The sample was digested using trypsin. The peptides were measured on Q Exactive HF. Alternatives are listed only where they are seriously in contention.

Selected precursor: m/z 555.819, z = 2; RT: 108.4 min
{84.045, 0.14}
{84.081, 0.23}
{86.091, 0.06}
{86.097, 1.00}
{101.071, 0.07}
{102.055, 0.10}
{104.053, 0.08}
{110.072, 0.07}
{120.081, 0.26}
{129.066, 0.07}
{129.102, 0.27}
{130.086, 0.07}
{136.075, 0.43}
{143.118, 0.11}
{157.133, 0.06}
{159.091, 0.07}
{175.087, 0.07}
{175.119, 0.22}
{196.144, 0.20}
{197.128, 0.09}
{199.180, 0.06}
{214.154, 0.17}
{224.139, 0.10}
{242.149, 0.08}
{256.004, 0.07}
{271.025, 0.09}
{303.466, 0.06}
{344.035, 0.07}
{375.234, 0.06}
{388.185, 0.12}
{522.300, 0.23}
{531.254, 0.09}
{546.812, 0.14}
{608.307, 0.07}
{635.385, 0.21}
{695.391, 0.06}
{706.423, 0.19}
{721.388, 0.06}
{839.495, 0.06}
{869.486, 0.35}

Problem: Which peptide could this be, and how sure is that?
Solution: QLYALFSIR - 99%

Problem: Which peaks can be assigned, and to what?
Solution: 86.097 imm(L/I) | 136.075 imm(Y) | 869.486 y7 | 120.081 imm(F) | 522.300 y4 | 175.119 y1 | 635.385 y5 | 706.423 y6 | 214.154 a2 | 546.812 precursor-H2O++ | 84.045 imm(Q-NH3) | 388.185 b3-NH3 | 224.139 b2-H2O | 242.149 b2 | 101.071 a1 | 375.234 y3